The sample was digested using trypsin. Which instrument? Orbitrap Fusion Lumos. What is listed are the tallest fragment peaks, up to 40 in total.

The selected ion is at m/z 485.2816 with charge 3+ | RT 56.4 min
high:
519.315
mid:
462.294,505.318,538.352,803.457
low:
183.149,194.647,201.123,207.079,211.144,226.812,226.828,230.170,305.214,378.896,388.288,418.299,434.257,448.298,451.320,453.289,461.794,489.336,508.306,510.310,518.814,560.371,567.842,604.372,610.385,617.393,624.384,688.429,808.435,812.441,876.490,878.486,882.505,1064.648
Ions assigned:
207.079  y2+
434.257  b1+
462.294  b3++
519.315  b4++
567.842  b5++
624.384  b6++
453.289  b3-H2O++
510.310  b4-H2O++
183.149  int PL-CO
211.144  int PL
604.372  int GK[+304.2071]N
305.214  intact tag
Peptide: [+304.2071]-EGK[+304.2071]NPLMG
Probability: 0.95
Lower-ranked matches: none
Modified residues: a TMTpro tag on the N-terminus and a TMTpro tag on K3; Formula: C51[13C]14H110N12[15N]4O18S; Theoretical neutral mass: 1452.8256 Da; Precursor mass error: -1.8 ppm; Intensity explained: 60%; Backbone bonds with an ion: 5 of 7; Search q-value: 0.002; Measured neutral mass: 1452.823 Da; Order not fixed by the main ion series: G2-K3, M7-G8
Probable co-eluting peptide: [+304.2071]-IAAGADISK[+304.2071] (3+), giving y1+ 451.320, b2+ 489.336, y2+ 538.352, b3+ 560.371, b4+ 617.393, b5+ 688.429, b6+ 803.457